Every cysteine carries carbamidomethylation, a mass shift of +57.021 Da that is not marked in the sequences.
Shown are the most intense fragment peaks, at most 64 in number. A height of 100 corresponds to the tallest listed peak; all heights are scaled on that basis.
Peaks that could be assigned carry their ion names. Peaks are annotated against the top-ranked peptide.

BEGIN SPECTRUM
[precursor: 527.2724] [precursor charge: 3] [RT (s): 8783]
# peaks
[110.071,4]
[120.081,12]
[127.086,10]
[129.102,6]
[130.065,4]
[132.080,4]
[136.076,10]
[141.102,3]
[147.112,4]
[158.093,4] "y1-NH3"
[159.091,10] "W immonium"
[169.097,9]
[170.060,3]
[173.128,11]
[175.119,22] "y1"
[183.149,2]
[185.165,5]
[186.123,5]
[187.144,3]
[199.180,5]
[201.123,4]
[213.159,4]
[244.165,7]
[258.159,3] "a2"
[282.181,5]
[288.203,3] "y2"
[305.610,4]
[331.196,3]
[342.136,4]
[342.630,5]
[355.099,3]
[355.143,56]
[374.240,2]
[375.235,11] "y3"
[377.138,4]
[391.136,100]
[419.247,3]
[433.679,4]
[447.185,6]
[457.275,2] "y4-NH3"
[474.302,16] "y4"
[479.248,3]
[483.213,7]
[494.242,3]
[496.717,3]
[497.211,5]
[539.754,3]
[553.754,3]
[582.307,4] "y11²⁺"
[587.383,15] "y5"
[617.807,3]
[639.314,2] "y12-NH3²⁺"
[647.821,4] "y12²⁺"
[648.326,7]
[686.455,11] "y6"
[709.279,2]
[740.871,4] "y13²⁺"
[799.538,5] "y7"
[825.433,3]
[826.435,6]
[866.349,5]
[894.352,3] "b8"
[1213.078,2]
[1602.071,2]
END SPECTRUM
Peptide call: VWMGPGDIVLVSLR with a potassium ion in place of a proton (+37.956 Da) (unlocalised) (fairly confident, 90%)

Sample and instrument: The sample is from Saccharomycopsis capsularis. Digestion protease: trypsin. MS instrument: Q Exactive | fragmentation: HCD.